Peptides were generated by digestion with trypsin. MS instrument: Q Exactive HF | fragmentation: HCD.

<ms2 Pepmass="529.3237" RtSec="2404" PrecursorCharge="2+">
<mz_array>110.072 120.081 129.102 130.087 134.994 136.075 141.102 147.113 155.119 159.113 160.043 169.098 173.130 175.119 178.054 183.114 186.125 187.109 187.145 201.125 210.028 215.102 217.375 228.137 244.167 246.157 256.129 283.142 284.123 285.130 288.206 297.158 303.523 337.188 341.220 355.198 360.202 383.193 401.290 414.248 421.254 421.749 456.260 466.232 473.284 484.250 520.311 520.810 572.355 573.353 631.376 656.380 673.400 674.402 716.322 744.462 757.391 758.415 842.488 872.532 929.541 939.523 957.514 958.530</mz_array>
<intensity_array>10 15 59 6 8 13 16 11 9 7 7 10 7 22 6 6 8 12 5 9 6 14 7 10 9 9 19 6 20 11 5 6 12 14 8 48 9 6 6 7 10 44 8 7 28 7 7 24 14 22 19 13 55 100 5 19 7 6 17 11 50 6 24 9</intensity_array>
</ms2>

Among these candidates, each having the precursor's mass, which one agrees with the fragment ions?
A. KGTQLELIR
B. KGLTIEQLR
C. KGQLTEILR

It's C: KGQLTEILR.

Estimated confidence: 0.99
Identified fragments: 169.098 = b2-NH3+; 175.119 = y1+; 186.125 = b2+; 288.206 = y2+; 297.158 = b3-NH3+; 401.290 = y3+; 456.260 = y8-H2O++; 520.311 = prec-H2O++; 520.810 = prec-NH3++; 631.376 = y5+; 744.462 = y6+; 872.532 = y7+; 929.541 = y8+